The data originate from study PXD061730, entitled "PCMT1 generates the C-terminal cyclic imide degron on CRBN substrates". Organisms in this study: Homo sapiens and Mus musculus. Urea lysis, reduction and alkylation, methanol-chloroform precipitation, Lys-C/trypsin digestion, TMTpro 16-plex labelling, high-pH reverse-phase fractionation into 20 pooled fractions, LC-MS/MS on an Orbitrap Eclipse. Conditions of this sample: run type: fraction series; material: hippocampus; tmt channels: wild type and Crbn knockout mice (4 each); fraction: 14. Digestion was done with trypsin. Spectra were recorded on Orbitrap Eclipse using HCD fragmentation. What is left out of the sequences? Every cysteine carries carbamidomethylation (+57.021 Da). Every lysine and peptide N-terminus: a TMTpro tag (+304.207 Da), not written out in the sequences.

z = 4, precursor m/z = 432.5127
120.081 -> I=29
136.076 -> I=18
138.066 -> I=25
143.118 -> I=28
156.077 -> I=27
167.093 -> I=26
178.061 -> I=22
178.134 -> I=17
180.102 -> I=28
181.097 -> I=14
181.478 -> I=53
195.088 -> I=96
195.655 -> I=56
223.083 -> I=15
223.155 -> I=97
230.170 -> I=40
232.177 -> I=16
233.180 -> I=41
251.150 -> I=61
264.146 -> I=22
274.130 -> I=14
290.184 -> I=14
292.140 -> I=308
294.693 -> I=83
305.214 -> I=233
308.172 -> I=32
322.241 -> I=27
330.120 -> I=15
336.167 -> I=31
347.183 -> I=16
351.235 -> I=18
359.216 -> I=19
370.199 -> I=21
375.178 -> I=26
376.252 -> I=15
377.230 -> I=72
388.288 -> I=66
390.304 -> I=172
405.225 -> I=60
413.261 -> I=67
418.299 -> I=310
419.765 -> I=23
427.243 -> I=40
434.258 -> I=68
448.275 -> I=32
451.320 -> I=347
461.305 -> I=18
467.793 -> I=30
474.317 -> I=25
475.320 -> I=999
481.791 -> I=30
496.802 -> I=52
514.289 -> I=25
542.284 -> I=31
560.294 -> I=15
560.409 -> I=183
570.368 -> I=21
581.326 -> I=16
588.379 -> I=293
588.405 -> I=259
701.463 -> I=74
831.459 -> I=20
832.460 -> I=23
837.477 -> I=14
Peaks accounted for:
* 167.09 = internal-GH-CO
* 195.09 = internal-GH
* 223.16 = internal-HI-CO
* 251.15 = internal-HI
* 292.14 = internal-PGH
* 294.69 = y2 2+
* 305.21 = cleaved tag
* 308.17 = internal-GHI
* 351.24 = y3 2+
* 390.30 = a1
* 405.23 = internal-PGHI
* 418.30 = b1
* 419.77 = y4 2+
* 448.28 = y5 2+
* 451.32 = y1
* 475.32 = b2
* 496.80 = y6 2+
* 542.28 = internal-PGHIH
* 560.41 = a3
* 570.37 = y2-H2O
* 588.38 = y2
* 588.41 = b3
* 701.46 = y3
Best match: IGIM(ox)PGHIHK (prob. 99%)
Modifications: oxidation on M4 | Theoretical neutral mass: 1726.0209 Da | Precursor error: +0.4 ppm | Share of listed intensity explained: 76% | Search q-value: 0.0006